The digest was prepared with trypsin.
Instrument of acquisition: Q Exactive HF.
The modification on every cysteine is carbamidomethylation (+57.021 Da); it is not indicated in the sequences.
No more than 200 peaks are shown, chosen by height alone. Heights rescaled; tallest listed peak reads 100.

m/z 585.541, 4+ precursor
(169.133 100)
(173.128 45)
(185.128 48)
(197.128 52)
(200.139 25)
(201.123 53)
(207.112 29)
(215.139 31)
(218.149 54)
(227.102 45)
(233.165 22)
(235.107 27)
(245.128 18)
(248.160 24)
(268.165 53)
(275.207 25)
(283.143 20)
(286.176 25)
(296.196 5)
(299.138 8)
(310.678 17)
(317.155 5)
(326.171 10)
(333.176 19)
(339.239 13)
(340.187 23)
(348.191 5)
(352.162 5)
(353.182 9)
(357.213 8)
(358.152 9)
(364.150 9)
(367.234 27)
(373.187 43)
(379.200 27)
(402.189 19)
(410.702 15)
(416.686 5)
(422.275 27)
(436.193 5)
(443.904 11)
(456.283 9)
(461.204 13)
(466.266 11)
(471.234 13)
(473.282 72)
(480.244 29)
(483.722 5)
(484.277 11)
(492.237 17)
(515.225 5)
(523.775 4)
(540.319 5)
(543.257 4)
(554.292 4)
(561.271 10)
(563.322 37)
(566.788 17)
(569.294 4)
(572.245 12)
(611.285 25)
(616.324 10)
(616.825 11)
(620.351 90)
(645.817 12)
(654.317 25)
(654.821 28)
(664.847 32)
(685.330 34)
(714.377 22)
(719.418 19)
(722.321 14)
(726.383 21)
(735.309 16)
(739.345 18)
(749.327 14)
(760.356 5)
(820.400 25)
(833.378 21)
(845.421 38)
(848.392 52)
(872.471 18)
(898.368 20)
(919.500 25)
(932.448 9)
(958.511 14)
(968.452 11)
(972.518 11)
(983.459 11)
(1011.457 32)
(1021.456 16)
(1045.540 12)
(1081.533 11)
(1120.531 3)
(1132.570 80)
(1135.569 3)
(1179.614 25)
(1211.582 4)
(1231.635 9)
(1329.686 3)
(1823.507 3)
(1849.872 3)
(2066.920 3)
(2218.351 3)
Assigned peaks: y2 at 275.207 | y3 at 422.275 | y5 at 714.377 | y6 at 845.421 | y7 at 958.511 | y8 at 1045.540 | y9 at 1132.570 | y9++ at 566.788 | y10 at 1231.635 | y10++ at 616.324 | y11++ at 664.847 | b4 at 471.234 | b6 at 685.330 | b7 at 848.392 | b8 at 1011.457 | a7 at 820.400 | a8 at 983.459 | y10++ M+1 at 616.825
Proposed peptides: {"LGYHVDYYPVSSLMEYFKK": "99%"}
Molecular formula: C112H159N23O30S
Calculated mass: 2338.1344 Da
Precursor neutral mass: 2338.135 Da